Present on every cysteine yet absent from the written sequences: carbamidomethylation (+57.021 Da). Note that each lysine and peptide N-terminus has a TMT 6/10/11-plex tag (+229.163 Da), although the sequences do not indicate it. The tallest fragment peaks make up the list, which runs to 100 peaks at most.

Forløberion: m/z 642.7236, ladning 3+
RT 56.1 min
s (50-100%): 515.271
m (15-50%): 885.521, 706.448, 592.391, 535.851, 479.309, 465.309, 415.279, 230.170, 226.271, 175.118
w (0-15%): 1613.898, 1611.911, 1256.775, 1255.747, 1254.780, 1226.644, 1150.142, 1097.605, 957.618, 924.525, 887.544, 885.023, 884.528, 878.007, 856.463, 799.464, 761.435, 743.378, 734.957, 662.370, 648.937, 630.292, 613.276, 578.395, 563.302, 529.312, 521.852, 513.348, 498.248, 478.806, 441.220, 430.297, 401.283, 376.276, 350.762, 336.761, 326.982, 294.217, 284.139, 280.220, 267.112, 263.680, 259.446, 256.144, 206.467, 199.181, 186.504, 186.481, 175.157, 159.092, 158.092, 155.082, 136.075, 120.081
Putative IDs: {"KLEQLLLDGPWR": 0.99}
Modified residues: only the fixed ones | Formula: C84[13C]8H150N20[15N]2O22 | Monoisotopic mass: 1925.1504 Da | Share of listed intensity explained: 63% | Bonds covered: 10 of 11 | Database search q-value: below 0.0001 | Protein: Serine/threonine-protein kinase MRCK beta (CDC42BPB, Q9Y5S2) | Protein positions: 9-20 | Measured neutral mass: 1925.149 Da | Order taken from the database: P10-W11
Marked peaks: [(155.082, "GP internal"), (158.092, "y1-NH3"), (159.092, "Imm-W"), (175.118, "y1"), (230.170, "tag ion"), (256.144, "PW-CO internal"), (284.139, "PW internal"), (294.217, "b1++"), (350.762, "b2++"), (415.279, "b3++"), (441.220, "y3-NH3"), (479.309, "b4++"), (498.248, "y4-NH3"), (515.271, "y4"), (535.851, "b5++"), (592.391, "b6++"), (613.276, "y5-NH3"), (630.292, "y5"), (648.937, "b7++"), (706.448, "b8++"), (734.957, "b9++"), (743.378, "y6"), (856.463, "y7"), (957.618, "b4"), (1097.605, "y9"), (1226.644, "y10")]

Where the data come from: The sample material stems from Homo sapiens. The sample: strain: SaOS-2; material: osteosarcoma cells; tmt mix: MST4 overexpression and empty vector control, three replicates each. The enzyme used for digestion was trypsin. Spectra from Orbitrap Fusion, fragmentation method HCD.